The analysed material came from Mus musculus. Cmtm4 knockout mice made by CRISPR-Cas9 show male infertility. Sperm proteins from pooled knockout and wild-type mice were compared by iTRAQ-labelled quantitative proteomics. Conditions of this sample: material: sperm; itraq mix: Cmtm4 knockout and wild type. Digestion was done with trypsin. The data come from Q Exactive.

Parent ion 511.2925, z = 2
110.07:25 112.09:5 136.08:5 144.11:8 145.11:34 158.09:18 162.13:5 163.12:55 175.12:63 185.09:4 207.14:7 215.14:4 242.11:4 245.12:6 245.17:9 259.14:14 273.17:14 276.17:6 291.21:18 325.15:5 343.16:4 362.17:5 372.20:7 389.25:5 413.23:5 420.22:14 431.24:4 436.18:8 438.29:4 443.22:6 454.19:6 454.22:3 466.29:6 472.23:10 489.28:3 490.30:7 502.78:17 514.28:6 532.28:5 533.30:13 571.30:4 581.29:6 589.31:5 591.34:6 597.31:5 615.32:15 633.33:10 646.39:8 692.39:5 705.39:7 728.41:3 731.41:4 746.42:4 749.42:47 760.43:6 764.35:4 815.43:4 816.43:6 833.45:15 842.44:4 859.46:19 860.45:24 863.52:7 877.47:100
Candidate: [iTRAQ4plex]-QGTTTLTR
Estimated probability: 99%
PTMs: an iTRAQ 4-plex tag on the N-terminus; Chemical formula: C39[13C]3H76N13[15N]O15; Error: +1.8 ppm; Explained intensity: 40%; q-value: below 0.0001; From protein: Ciliary microtubule inner protein 4 (Cimip4, Q9D9J2); Taxon: Mus musculus; Measured neutral mass: 1020.570 Da; Order not shown by the fragments: none
Assigned peaks:
112.09: immonium R-NH3
145.11: cleaved tag
158.09: y1-NH3
175.12: y1
245.17: a1
259.14: y2-NH3
273.17: b1
276.17: y2
389.25: y3
413.23: b3-H2O
431.24: b3
490.30: y4
502.78: prec-NH3++
514.28: b4-H2O
532.28: b4
591.34: y5
615.32: b5-H2O
633.33: b5
692.39: y6
728.41: b6-H2O
731.41: y7-H2O
746.42: b6
749.42: y7